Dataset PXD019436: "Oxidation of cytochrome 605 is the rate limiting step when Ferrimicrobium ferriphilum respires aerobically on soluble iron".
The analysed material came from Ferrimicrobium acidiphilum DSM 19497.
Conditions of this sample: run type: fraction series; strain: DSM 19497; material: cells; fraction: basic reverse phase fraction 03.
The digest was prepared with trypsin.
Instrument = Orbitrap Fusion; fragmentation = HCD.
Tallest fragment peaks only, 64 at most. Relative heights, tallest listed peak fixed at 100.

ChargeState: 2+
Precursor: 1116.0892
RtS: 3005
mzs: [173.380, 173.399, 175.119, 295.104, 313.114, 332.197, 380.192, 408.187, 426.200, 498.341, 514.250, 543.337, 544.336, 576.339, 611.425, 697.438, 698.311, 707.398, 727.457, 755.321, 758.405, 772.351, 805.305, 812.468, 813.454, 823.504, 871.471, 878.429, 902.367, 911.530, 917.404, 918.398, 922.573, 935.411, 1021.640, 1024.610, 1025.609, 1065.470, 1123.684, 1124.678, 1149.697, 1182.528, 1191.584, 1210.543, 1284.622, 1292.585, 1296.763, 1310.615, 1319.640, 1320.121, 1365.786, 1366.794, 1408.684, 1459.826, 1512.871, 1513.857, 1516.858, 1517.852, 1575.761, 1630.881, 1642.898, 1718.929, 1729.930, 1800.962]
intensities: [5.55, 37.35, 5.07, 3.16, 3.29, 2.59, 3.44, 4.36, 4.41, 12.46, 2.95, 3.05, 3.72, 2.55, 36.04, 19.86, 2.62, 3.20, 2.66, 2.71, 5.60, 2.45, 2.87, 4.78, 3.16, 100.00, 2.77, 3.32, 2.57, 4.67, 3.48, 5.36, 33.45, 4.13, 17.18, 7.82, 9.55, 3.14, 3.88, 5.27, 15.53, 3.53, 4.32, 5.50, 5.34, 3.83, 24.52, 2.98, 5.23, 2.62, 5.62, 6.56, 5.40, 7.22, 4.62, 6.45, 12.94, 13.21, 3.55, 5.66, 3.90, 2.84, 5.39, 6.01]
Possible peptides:
1. LLGDDSNGYFQVVPDLPILR (99%)
Modifications: none
Formula: C102H159N25O31
Calculated mass: 2230.1634 Da
Mass error: +0.2 ppm
Explained intensity: 59%
Bond coverage: 12 of 19
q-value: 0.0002
Protein match: Trehalase (FEAC_05640, A0A0D8FX71)
Observed mass: 2230.164 Da
Residues the ladder does not order: L1-D5, P14-D15, P17-L19
Ions assigned:
175.119: y1+
498.341: y4+
514.250: b5+
611.425: y5+
698.311: b7-NH3+
755.321: b8-NH3+
772.351: b8+
823.504: y7+
917.404: b9-H2O+
918.398: b9-NH3+
922.573: y8+
935.411: b9+
1021.640: y9+
1065.470: b10-NH3+
1149.697: y10+
1210.543: b11+
1292.585: b12-NH3+
1296.763: y11+
1408.684: b13+
1459.826: y12+
1516.858: y13+
1517.852: y13+ isotope
1630.881: y14+
Apparently also in the isolation window: FAIVASEFNQVIVDPLLAGAR (2+), giving b3+ 332.197, y7+ 697.438, y8+ 812.468, y9+ 911.530, y10+ 1024.610, y11+ 1123.684, y13+ 1365.786